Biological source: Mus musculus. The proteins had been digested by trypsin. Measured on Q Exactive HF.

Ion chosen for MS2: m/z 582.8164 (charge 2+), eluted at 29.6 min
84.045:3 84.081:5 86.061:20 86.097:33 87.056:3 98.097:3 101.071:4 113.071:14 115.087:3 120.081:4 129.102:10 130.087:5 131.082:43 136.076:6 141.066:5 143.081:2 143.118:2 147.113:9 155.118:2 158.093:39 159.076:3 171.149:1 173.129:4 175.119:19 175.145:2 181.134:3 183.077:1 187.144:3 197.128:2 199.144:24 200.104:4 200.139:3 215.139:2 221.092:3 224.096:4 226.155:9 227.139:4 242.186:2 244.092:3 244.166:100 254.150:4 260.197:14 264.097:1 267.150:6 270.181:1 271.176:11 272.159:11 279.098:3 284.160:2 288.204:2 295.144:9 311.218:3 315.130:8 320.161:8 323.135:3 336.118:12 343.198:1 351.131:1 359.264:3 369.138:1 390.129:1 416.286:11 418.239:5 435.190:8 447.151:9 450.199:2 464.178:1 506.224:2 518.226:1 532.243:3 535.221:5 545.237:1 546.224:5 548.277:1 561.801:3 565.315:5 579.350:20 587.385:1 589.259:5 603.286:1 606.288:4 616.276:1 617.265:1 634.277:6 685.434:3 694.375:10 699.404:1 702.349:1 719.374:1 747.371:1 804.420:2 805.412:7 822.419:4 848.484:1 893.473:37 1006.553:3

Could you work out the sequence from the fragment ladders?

The neutral mass of the precursor (m/z 582.8164, 2+) is 1163.618 Da.

y ions read from the C-terminal end; the starting point is water plus a proton (19.018):
y1 147.113: +128.095 = K
y2 260.197: +113.084 = L/I
y3 359.264: +99.067 = V
y4 416.286: +57.022 = G
y5 579.350: +163.064 = Y
y6 694.375: +115.025 = D
y8 893.473: +199.098 = a gap that may be A + Q (this step gives no order)
y9 1006.553: +113.080 = L/I
Subtract the last y ion from the whole peptide (MH+): 158.07 = T with the terminal +57.02

b series, read from the N-terminus, beginning at a proton (1.007):
b1 159.076: +158.069 = T with the terminal +57.02
b2 272.159: +113.083 = L/I
b3 343.198: +71.039 = A

Joining the ladders at b 343.198 and y 694.375: 128.06 = Q

This spectrum was matched to (+57.02)-TIAQDYGVLK, which has a computed mass of 1163.619 Da. Note that the steps do not separate L from I.

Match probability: 0.90
Fragment assignments:
84.045	immonium Q-NH3
84.081	immonium K-NH3
86.097	immonium L/I
101.071	immonium Q
129.102	y1-H2O
130.087	y1-NH3
131.082	a1
136.076	immonium Y
147.113	y1
159.076	b1
200.104	int AQ
221.092	int YG
242.186	y2-H2O
244.092	int QD
244.166	a2
254.150	b2-H2O
260.197	y2
270.181	int GVL
272.159	b2
279.098	int DY
315.130	int AQD
320.161	int YGV
336.118	int DYG
343.198	b3
359.264	y3
416.286	y4
435.190	int DYGV
464.178	int QDYG
579.350	y5
694.375	y6
804.420	y7-H2O
805.412	y7-NH3
893.473	y8
1006.553	y9